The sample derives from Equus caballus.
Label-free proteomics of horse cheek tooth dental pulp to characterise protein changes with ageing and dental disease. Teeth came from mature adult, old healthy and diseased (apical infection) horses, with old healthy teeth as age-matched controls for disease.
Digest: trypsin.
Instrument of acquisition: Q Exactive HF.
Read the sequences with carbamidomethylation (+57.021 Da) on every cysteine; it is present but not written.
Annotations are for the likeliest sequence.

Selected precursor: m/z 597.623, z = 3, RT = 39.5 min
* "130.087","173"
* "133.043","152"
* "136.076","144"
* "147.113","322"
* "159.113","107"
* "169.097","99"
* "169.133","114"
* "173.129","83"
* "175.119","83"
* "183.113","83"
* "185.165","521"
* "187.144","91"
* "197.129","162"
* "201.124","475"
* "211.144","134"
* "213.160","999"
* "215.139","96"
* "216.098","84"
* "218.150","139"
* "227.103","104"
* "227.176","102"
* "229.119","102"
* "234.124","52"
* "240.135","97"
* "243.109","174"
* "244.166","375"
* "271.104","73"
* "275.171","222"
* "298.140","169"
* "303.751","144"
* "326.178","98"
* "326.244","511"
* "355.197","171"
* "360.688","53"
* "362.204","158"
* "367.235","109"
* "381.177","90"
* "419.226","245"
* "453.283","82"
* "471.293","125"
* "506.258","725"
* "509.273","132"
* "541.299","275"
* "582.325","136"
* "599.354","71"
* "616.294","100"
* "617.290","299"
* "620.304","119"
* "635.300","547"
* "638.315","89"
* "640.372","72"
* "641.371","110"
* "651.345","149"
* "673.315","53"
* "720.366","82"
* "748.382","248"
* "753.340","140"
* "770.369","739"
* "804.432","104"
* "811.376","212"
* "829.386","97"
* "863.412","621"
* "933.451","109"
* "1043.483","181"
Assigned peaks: 506.258 y6, 863.412 y9, 635.300 y7, 201.124 y2-NH3, 147.113 y1, 617.290 y7-H2O, 748.382 y8, 419.226 y5, 275.171 y3, 811.376 b8-H2O, 1043.483 b10, 130.087 y1-NH3, 362.204 y4, 133.043 imm C(cam), 218.150 y2, 582.325 b6, 211.144 b2, 367.235 b4, 829.386 b8, 216.098 internal-SGA
First choice: LPVGSQCSVDLESGSGAK
Probability: 0.99
Mods: only the fixed ones
Molecular formula: C73H123N21O29S
Calculated mass: 1789.8516 Da
Intensity explained: 41%
Cleavages seen: 13 of 17
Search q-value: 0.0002
Source protein: Tenascin (TNC, A0A3Q2HD92)
Location: 58-75
Neutral mass: 1789.847 Da
Residues whose order the peaks leave open: L1-P2, V3-G4, S5-Q6, C7-S8